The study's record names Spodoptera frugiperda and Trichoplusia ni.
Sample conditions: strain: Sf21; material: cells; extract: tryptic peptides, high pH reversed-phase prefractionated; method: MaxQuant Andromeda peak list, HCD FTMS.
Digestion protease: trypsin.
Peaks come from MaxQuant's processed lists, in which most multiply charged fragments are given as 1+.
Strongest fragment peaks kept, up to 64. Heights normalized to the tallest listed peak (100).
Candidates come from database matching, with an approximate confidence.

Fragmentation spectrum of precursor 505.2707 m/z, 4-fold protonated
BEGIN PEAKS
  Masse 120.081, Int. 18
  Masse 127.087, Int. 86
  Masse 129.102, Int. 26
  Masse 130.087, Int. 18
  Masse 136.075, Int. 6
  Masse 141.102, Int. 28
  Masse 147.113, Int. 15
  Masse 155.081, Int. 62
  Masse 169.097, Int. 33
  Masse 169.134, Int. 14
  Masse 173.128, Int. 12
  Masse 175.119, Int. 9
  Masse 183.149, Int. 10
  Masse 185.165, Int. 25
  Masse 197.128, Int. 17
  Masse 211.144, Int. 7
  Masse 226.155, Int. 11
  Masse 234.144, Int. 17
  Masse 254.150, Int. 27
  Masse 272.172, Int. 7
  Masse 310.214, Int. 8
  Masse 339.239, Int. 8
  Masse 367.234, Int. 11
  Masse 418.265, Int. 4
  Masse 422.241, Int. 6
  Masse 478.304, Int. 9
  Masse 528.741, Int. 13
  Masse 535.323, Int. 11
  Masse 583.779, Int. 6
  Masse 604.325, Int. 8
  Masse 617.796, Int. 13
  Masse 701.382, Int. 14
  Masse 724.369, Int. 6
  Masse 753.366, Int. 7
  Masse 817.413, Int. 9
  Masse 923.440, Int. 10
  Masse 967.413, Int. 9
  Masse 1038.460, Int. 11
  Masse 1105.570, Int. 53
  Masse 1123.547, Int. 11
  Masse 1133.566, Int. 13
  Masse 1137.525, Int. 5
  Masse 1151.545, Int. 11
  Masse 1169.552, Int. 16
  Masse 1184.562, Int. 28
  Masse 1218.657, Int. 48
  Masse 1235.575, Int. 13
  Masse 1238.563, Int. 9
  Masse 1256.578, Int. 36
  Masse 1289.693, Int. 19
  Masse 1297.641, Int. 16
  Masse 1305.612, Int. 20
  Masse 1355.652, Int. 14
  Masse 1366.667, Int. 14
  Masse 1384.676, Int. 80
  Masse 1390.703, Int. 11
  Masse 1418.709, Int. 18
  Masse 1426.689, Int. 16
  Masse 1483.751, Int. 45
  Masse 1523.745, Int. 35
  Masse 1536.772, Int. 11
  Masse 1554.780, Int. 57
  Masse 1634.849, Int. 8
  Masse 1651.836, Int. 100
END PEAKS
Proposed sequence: none found
Neutral mass: 2017.054 Da